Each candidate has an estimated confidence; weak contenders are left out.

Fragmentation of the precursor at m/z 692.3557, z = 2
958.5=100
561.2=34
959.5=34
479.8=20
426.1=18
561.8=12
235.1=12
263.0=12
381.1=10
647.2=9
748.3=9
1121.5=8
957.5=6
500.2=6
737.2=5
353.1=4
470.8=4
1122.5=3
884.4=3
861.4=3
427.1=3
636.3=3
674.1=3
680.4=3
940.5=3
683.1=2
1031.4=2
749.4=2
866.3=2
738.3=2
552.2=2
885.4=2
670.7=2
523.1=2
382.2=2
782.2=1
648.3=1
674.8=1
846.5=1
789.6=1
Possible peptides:
1. DFYPLTFFTAR[Label:13C(6)] - confident, 99%
Mods: a heavy SILAC label on R11 | Calculated monoisotopic mass: 1382.6966 Da | Error: +0.2 ppm | Share of listed intensity explained: 87% | Bond coverage: 7 of 10 | Protein: Probable helicase with zinc finger domain (HELZ, P42694) | Precursor neutral mass: 1382.697 Da | Residues the ladder does not order: D1-F2, T9-R11
Identified fragments: {"a2": 235.1, "b2": 263.0, "y3": 353.1, "b3": 426.1, "b3 iso1": 427.1, "y8-H2O²⁺": 470.8, "y8²⁺": 479.8, "y4": 500.2, "b4": 523.1, "y9²⁺": 561.2, "b5": 636.3, "y5": 647.2, "y5 iso1": 648.3, "b6": 737.2, "b6 iso1": 738.3, "y6": 748.3, "y6 iso1": 749.4, "y7": 861.4, "b7-H2O": 866.3, "b7": 884.4, "b7 iso1": 885.4, "y8-H2O": 940.5, "y8": 958.5, "y8 iso1": 959.5, "b8": 1031.4, "y9": 1121.5, "y9 iso1": 1122.5}

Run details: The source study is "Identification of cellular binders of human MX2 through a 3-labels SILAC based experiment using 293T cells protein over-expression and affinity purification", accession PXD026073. The biological material was derived from Homo sapiens. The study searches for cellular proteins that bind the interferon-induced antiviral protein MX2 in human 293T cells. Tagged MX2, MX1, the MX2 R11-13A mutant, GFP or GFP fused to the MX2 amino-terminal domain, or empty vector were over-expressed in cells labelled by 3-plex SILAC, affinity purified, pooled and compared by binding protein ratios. The sample: strain: 293T; material: cell lysate; extract: streptavidin affinity purification. The protein sample was treated with trypsin for digestion. Mass spectrometer used: LTQ Orbitrap Velos. Low-resolution MS/MS; allow 0.5 m/z on fragment masses.